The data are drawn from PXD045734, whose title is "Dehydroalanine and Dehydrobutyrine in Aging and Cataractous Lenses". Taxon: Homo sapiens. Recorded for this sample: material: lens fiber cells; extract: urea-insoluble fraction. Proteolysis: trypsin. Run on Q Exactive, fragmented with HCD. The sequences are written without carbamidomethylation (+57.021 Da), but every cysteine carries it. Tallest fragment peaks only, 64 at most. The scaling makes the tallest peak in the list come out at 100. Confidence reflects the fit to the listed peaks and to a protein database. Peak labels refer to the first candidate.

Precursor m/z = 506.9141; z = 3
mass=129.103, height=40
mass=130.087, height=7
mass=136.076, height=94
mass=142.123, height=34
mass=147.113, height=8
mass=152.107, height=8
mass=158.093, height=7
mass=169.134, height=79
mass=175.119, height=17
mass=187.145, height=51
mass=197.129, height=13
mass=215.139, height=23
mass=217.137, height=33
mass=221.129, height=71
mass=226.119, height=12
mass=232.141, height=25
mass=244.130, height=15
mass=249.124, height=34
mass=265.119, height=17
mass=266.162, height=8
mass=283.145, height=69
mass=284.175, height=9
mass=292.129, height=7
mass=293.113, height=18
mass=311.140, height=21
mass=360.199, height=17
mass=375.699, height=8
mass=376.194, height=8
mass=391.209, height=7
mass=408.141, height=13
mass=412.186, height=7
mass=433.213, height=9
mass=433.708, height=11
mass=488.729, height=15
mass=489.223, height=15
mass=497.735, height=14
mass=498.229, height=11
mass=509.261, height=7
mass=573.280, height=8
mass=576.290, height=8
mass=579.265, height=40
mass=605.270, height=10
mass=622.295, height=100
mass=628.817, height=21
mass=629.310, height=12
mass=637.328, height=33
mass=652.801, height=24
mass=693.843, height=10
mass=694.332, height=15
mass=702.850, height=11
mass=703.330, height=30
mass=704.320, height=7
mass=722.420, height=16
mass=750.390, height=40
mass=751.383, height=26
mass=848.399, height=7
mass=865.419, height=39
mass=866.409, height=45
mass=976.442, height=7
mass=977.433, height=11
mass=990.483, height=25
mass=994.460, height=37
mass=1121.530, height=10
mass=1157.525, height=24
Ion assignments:
m/z 175.119: y1
m/z 232.141: y2
m/z 360.199: y3
m/z 622.295: y5
m/z 750.390: y6
m/z 375.699: y6^2+
m/z 865.419: y7
m/z 433.213: y7^2+
m/z 994.460: y8
m/z 497.735: y8^2+
m/z 1157.525: y9
m/z 579.265: y9^2+
m/z 652.801: y10^2+
m/z 703.330: y11^2+
m/z 215.139: b2
m/z 158.093: y1-NH3
m/z 605.270: y5-NH3
m/z 848.399: y7-NH3
m/z 976.442: y8-H2O
m/z 977.433: y8-NH3
m/z 488.729: y8-H2O^2+
m/z 489.223: y8-NH3^2+
m/z 197.129: b2-H2O
m/z 187.145: a2
m/z 221.129: internal TF-CO
m/z 244.130: internal DK
m/z 249.124: internal TF
m/z 265.119: internal YE-CO
m/z 283.145: internal FY-CO
m/z 293.113: internal YE
m/z 311.140: internal FY
m/z 408.141: internal YED
m/z 412.186: internal TFY
m/z 136.076: imm Y
Likeliest peptide: ITFYEDKN[Deamidated]FQGR (0.90); or ITFYEDKNFQ[Deamidated]GR (0.05)
PTMs: deamidation on N8 | Monoisotopic mass: 1517.7151 Da | Cleavages seen: 10 of 11 | Protein's organism: Homo sapiens | Measured neutral mass: 1517.720 Da | Stretches of unproven order: N8-F9